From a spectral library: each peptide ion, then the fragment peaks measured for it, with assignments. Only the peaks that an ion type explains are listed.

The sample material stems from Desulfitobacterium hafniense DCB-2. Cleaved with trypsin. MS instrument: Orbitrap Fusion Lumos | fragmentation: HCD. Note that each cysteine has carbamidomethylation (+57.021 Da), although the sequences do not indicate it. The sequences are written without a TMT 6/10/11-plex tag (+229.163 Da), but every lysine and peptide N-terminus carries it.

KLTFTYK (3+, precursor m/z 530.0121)
120.082/7 imm. F
136.077/7 imm. Y
230.172/100 tag ion
294.221/25 b1++
350.763/17 b2++
376.280/42 y1+
401.288/30 b3++
474.823/12 b4++
475.325/13 b4++ iso1
525.347/12 b5++
525.849/14 b5++ iso1
539.345/40 y2+
587.434/15 b1+
640.393/36 y3+
700.519/5 b2+
787.463/28 y4+
801.568/7 b3+
888.511/21 y5+
948.637/7 b4+
1001.597/16 y6+
1002.599/19 y6+ iso1
1049.686/7 b5+
Estimated probability: 0.99

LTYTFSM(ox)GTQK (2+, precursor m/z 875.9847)
230.172/100 tag ion
315.262/26 a1+
343.258/34 b1+
376.280/18 y1+
416.311/7 a2+
426.297/4 b2-H2O+
444.306/24 b2+
487.312/4 y2-NH3+
504.339/15 y2+
579.376/14 a3+
588.361/3 y3-NH3+
589.361/4 b3-H2O+
605.387/5 y3+
607.371/16 b3+
662.410/22 y4+
680.424/7 a4+
690.407/6 b4-H2O+
708.419/21 b4+
745.447/14 y5-CH4SO+
827.495/12 a5+
832.480/16 y6-CH4SO+
837.479/5 b5-H2O+
843.985/33 parent-CH4SO++
855.489/9 b5+
914.527/10 a6+
924.509/4 b6-H2O+
942.521/11 b6+
979.549/11 y7-CH4SO+
1080.599/13 y8-CH4SO+
1082.583/5 b8-CH4SO+
1183.627/3 b9-CH4SO+
1243.662/8 y9-CH4SO+
1311.692/3 b10-CH4SO+
1344.709/12 y10-CH4SO+
Estimated probability: 0.99